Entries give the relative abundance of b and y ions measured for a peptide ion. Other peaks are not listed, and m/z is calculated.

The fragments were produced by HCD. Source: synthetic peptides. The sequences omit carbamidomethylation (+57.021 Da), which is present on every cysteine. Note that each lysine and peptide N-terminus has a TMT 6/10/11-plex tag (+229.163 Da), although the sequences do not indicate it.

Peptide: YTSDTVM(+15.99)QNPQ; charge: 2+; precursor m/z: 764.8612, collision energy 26
147.076 ... 8 (y1)
244.129 ... 100 (y2)
358.172 ... 7 (y3)
393.234 ... 2 (b1)
494.281 ... 1 (b2)
581.313 ... 2 (b3)
633.266 ... 2 (y5)
696.340 ... 8 (b4)
797.388 ... 11 (b5)
896.456 ... 38 (b6)
1043.492 ... 23 (b7)
1171.550 ... 22 (b8)
1285.593 ... 86 (b9)

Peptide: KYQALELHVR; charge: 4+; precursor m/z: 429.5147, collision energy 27
175.119 ... 10 (y1)
206.127 ... 30 (y3++)
262.669 ... 32 (y4++)
274.187 ... 22 (y2)
294.218 ... 3 (b1++)
327.190 ... 3 (y5++)
375.749 ... 12 (b2++)
383.732 ... 1 (y6++)
411.246 ... 50 (y3)
439.779 ... 50 (b3++)
475.297 ... 100 (b4++)
481.290 ... 3 (b8+++)
514.313 ... 1 (b9+++)
524.330 ... 26 (y4)
531.839 ... 39 (b5++)
596.361 ... 72 (b6++)
652.903 ... 11 (b7++)
653.373 ... 24 (y5)
766.457 ... 4 (y6)
837.494 ... 1 (y7)

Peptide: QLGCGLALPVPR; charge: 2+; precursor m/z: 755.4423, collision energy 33
175.119 ... 18 (y1)
272.172 ... 40 (y2)
358.229 ... 100 (b1)
468.293 ... 58 (y4)
471.313 ... 46 (b2)
528.334 ... 14 (b3)
581.377 ... 15 (y5)
652.414 ... 15 (y6)
688.365 ... 9 (b4)
745.386 ... 23 (b5)
822.520 ... 16 (y8)
858.471 ... 22 (b6)
929.508 ... 62 (b7)
982.550 ... 10 (y9)
1039.572 ... 60 (y10)
1042.592 ... 61 (b8)
1152.656 ... 55 (y11)
1238.713 ... 27 (b10)

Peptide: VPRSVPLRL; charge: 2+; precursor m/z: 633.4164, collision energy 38
132.102 ... 2 (y1)
288.203 ... 8 (y2)
329.239 ... 65 (b1)
335.216 ... 4 (b4++)
384.750 ... 7 (b5++)
433.276 ... 5 (b6++)
469.301 ... 46 (y8++)
489.819 ... 10 (b7++)
498.340 ... 13 (y4)
567.869 ... 100 (b8++)
582.393 ... 7 (b3)
597.408 ... 5 (y5)
684.440 ... 9 (y6)
768.493 ... 5 (b5)
937.594 ... 15 (y8)
978.630 ... 17 (b7)

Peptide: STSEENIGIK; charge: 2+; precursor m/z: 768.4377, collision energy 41
317.202 ... 38 (b1)
376.276 ... 89 (y1)
418.250 ... 25 (b2)
489.360 ... 22 (y2)
505.282 ... 23 (b3)
546.381 ... 75 (y3)
634.325 ... 44 (b4)
659.465 ... 23 (y4)
763.367 ... 56 (b5)
773.508 ... 17 (y5)
877.410 ... 100 (b6)
902.551 ... 11 (y6)
990.494 ... 25 (b7)
1031.593 ... 4 (y7)
1047.516 ... 36 (b8)
1118.625 ... 5 (y8)
1160.600 ... 9 (b9)
1219.673 ... 4 (y9)

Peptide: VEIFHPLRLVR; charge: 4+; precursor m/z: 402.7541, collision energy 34
175.119 ... 9 (y1)
251.841 ... 1 (y6+++)
274.187 ... 1 (y2)
297.528 ... 8 (y7+++)
328.732 ... 3 (y5++)
329.239 ... 11 (b1)
346.550 ... 2 (y8+++)
377.258 ... 100 (y6++)
387.271 ... 2 (y3)
445.788 ... 27 (y7++)
458.281 ... 28 (b2)
519.322 ... 12 (y8++)
543.373 ... 3 (y4)
571.365 ... 13 (b3)
575.864 ... 2 (y9++)
640.385 ... 2 (y10++)
718.434 ... 7 (b4)
753.509 ... 1 (y6)

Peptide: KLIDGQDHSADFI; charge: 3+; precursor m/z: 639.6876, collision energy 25
279.170 ... 33 (y2)
464.815 ... 67 (b4++)
614.869 ... 100 (b7++)
683.398 ... 100 (b8++)
726.914 ... 33 (b9++)
819.946 ... 67 (b11++)

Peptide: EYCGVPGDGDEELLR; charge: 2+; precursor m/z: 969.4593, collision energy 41
175.119 ... 76 (y1)
288.203 ... 6 (y2)
359.213 ... 88 (b1)
401.287 ... 25 (y3)
522.276 ... 32 (b2)
530.330 ... 19 (y4)
659.372 ... 74 (y5)
739.328 ... 100 (b4)
831.421 ... 86 (y7)
838.397 ... 64 (b5)
946.448 ... 6 (y8)
1100.522 ... 56 (y10)
1199.590 ... 6 (y11)
1256.612 ... 9 (y12)
1416.642 ... 6 (y13)

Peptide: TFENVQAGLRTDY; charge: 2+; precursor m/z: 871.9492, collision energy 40
182.081 ... 10 (y1)
297.108 ... 9 (y2)
331.218 ... 84 (b1)
398.156 ... 3 (y3)
462.233 ... 5 (y8++)
478.286 ... 38 (b2)
554.257 ... 8 (y4)
607.329 ... 60 (b3)
667.341 ... 3 (y5)
673.375 ... 4 (b10++)
721.372 ... 100 (b4)
724.362 ... 9 (y6)
781.412 ... 7 (b12++)
795.400 ... 8 (y7)
820.440 ... 32 (b5)
923.458 ... 7 (y8)
948.499 ... 20 (b6)
1019.536 ... 7 (b7)
1022.527 ... 4 (y9)
1076.557 ... 9 (b8)
1136.569 ... 9 (y10)
1189.641 ... 3 (b9)
1265.612 ... 3 (y11)
1412.680 ... 4 (y12)

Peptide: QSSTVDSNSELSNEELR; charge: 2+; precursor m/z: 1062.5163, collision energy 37
175.119 ... 51 (y1)
288.203 ... 72 (y2)
358.229 ... 98 (b1)
417.246 ... 31 (y3)
445.261 ... 41 (b2)
532.293 ... 33 (b3)
546.288 ... 7 (y4)
633.341 ... 46 (b4)
732.409 ... 32 (b5)
747.363 ... 23 (y6)
847.436 ... 100 (b6)
860.447 ... 40 (y7)
934.468 ... 11 (b7)
989.490 ... 12 (y8)
1048.511 ... 13 (b8)
1076.522 ... 18 (y9)
1135.543 ... 13 (b9)
1190.565 ... 9 (y10)
1264.585 ... 19 (b10)
1277.597 ... 79 (y11)
1377.670 ... 8 (b11)
1392.624 ... 16 (y12)

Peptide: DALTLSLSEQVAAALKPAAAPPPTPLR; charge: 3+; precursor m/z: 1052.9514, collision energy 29
345.197 ... 5 (b1)
416.234 ... 5 (b2)
529.318 ... 11 (b3)
630.366 ... 11 (b4)
722.945 ... 11 (y12++)
743.450 ... 16 (b5)
777.462 ... 32 (y7)
779.488 ... 11 (y13++)
815.006 ... 11 (y14++)
830.482 ... 11 (b6)
848.499 ... 5 (y8)
850.525 ... 11 (y15++)
886.043 ... 11 (y16++)
943.566 ... 11 (b7)
999.607 ... 5 (y18++)
1030.598 ... 5 (b8)
1035.614 ... 100 (b16++)
1087.626 ... 84 (y11)
1107.644 ... 11 (y20++)
1119.659 ... 5 (b18++)
1155.178 ... 11 (b19++)
1159.641 ... 5 (b9)
1190.696 ... 32 (b20++)
1207.702 ... 11 (y22++)
1264.244 ... 5 (y23++)
1287.699 ... 11 (b10)
1314.768 ... 11 (y24++)
1386.768 ... 11 (b11)
1444.884 ... 11 (y12)
1457.805 ... 5 (b12)
1557.968 ... 5 (y13)
1629.005 ... 5 (y14)

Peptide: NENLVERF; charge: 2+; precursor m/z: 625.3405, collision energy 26
166.086 ... 5 (y1)
322.187 ... 29 (y2)
344.213 ... 11 (b1)
451.230 ... 4 (y3)
473.256 ... 27 (b2)
542.801 ... 100 (b7++)
550.298 ... 4 (y4)
587.299 ... 14 (b3)
663.382 ... 7 (y5)
700.383 ... 40 (b4)
777.425 ... 25 (y6)
799.451 ... 46 (b5)
906.468 ... 12 (y7)
928.494 ... 62 (b6)